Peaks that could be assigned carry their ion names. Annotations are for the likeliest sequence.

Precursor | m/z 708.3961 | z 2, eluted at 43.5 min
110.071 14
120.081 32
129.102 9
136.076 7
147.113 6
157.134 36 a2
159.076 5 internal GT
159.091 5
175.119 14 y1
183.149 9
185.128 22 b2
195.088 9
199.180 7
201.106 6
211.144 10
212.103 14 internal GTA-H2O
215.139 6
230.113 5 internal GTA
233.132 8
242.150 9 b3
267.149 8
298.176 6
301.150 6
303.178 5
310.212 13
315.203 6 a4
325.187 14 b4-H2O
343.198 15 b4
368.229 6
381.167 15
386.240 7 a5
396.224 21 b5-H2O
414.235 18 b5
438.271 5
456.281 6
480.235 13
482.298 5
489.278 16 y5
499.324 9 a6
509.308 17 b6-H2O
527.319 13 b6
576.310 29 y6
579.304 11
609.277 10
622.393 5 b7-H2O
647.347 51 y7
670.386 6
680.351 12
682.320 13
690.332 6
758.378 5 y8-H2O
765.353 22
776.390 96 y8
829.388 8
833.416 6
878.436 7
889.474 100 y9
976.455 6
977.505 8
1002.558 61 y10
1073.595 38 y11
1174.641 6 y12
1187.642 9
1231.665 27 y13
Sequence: ALGTALLEASGGSLR, firm, 99%
Mods: none
Matched intensity: 66%
Bond coverage: 10 of 14
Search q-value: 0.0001
Species: Streptomyces albidoflavus
Precursor neutral mass: 1414.778 Da
Residues whose order the peaks leave open: A1-L2, G11-L14

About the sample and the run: Cleavage enzyme: trypsin. Note that the data were acquired on Orbitrap Exploris 480 with HCD fragmentation.